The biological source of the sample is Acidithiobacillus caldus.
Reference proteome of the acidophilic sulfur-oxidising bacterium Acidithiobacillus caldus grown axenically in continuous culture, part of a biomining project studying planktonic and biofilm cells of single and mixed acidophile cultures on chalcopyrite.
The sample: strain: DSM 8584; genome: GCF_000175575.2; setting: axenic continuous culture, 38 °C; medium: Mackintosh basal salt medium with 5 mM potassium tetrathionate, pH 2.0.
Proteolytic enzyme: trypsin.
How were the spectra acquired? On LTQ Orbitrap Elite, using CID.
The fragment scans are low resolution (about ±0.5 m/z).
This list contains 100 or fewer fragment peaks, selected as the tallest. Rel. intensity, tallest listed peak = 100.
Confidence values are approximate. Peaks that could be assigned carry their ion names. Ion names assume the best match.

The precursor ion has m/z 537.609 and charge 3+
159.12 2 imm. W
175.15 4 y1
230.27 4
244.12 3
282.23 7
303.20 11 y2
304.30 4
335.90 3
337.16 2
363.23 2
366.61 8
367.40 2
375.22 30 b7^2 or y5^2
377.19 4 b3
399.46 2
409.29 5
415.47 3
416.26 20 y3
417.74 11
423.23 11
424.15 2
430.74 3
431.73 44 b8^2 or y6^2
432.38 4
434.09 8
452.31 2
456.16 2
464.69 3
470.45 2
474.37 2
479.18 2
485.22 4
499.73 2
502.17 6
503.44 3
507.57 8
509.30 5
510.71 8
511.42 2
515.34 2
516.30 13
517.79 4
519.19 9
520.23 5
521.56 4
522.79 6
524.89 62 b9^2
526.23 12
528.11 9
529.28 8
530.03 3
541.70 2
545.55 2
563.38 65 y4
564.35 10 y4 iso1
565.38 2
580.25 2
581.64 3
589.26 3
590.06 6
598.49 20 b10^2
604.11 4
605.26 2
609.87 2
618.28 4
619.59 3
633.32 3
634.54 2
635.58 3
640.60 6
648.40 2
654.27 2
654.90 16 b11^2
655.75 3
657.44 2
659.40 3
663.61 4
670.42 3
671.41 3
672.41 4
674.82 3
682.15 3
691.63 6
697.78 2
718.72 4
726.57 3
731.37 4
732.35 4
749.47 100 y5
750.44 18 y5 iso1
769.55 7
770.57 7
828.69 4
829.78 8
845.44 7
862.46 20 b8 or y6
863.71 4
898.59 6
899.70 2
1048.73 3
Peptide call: TQFSGNNLWFIQR (confidence 0.99)
Theoretical neutral mass: 1609.8001 Da
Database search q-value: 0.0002
Observed mass: 1609.805 Da
Stretches of unproven order: T1-F3, S4-L8